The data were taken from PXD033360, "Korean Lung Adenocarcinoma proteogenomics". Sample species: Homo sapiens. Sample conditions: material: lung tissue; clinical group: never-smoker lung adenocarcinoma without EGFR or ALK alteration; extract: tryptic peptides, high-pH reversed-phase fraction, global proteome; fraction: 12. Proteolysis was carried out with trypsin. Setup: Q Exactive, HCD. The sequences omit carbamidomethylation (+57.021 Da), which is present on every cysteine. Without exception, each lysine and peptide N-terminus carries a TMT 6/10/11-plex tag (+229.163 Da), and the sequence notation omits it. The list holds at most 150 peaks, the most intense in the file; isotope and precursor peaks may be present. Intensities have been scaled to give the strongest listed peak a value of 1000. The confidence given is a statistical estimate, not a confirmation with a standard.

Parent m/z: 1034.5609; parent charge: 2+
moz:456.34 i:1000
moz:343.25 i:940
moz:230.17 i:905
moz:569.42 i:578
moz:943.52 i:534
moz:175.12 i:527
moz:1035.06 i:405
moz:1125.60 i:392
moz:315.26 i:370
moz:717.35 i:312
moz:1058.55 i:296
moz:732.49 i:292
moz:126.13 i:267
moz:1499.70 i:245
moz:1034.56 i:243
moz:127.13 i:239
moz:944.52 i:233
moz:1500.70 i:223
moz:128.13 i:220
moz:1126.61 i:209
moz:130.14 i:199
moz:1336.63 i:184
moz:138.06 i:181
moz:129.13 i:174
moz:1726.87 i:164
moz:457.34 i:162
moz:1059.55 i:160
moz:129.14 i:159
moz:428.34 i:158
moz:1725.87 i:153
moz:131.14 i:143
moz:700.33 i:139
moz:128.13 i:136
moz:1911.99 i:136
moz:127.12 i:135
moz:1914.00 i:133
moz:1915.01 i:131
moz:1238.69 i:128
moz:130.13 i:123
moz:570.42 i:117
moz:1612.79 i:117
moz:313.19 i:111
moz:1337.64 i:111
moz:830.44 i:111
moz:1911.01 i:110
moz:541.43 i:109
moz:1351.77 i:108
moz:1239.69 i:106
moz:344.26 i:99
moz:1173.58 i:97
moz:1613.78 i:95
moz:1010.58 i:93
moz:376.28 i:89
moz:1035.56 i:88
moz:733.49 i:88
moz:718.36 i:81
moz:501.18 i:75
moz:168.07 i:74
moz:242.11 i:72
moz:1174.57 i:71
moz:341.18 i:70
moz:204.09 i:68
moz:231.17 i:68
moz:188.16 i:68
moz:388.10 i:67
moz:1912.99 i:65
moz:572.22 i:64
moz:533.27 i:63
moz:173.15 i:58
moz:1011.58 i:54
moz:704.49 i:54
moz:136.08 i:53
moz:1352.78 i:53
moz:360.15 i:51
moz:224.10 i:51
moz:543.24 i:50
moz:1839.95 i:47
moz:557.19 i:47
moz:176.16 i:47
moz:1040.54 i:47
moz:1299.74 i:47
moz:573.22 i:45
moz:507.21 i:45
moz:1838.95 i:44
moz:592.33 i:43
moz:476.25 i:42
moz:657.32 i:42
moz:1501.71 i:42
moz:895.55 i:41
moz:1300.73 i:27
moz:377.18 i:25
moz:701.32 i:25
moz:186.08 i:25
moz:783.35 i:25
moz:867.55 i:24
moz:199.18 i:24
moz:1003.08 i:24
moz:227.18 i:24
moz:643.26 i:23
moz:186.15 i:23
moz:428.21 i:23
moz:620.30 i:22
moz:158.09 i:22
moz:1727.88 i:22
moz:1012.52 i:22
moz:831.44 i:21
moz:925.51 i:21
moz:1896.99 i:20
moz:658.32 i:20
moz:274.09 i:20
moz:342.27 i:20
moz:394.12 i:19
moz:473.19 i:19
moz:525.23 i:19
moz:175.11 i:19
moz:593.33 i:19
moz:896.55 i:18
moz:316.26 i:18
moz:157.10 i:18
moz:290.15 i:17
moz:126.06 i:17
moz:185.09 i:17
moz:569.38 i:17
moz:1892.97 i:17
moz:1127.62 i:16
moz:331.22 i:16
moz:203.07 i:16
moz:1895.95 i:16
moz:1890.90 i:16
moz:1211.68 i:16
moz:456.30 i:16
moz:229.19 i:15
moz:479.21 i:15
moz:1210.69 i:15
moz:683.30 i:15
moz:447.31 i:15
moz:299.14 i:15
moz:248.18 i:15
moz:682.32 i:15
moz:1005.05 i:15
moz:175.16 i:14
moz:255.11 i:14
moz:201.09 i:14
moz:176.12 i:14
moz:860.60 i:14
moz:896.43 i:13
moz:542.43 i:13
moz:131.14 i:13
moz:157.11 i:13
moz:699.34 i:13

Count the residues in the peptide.
16 residues in total.

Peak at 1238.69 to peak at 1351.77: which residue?
The two peaks differ by 113.08; this matches leucine or isoleucine (L/I), residue mass 113.08.

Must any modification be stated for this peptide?
The answer is no.

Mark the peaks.
b2 456.34
b1 343.25
cleaved tag 230.17
b3 569.42
y9 943.52
y1 175.12
precursor++ iso1 1035.06
b7 1125.60
a1 315.26
y7 717.35
y10 1058.55
b4 732.49
reporter 126.13
y13 1499.70
precursor++ 1034.56
reporter 127.13
y9 iso1 944.52
y13 iso1 1500.70
reporter 128.13
b7 iso1 1126.61
reporter 130.14
y12 1336.63
reporter 129.13
y15 iso1 1726.87
b2 iso1 457.34
y10 iso1 1059.55
reporter 129.14
a2 428.34
y15 1725.87
reporter 131.14
y7-NH3 700.33
reporter 128.13
reporter 127.12
b8 1238.69
reporter 130.13
b3 iso1 570.42
y14 1612.79
y12 iso1 1337.64
y8 830.44
a3 541.43
b9 1351.77
b8 iso1 1239.69
b1 iso1 344.26
y11 1173.58
y14 iso1 1613.78
b6 1010.58
precursor++ iso2 1035.56
b4 iso1 733.49
y7 iso1 718.36
int PSG 242.11
y11 iso1 1174.57
int PSGV 341.18
cleaved tag iso1 231.17
y5 533.27
b6 iso1 1011.58
a4 704.49
Imm-Y 136.08
b9 iso1 1352.78
y3-NH3 360.15
int PSG-H2O 224.10
int PSGVSD 543.24
int YYDD 557.19
y10-H2O 1040.54
int YDDL 507.21
y4 476.25
y13 iso2 1501.71
b5 895.55
y3 377.18
y7-NH3 iso1 701.32
a5 867.55
int LI-CO 199.18
int LI 227.18
int PSGVS 428.21
y6 620.30
y1-NH3 158.09
y15 iso2 1727.88
y8 iso1 831.44
y9-H2O 925.51
int YDD 394.12
b5 iso1 896.55
a1 iso1 316.26
int GV 157.10
y2 290.15
int PS 185.09
b7 iso2 1127.62
int SD 203.07
a8 iso1 1211.68
a8 1210.69
y1 iso1 176.12
a3 iso1 542.43
reporter 131.14
y1-H2O 157.11
y7-H2O 699.34

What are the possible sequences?
LLIYYDDLLPSGVSDR (prob. 99%)

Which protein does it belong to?
Immunoglobulin lambda variable 1-36 (IGLV1-36, A0A0B4J1U3), residues 66 to 81.

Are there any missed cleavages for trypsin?
Missed sites: 0.

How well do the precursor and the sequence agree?
The error is -0.9 ppm, given a calculated m/z of 1034.5618.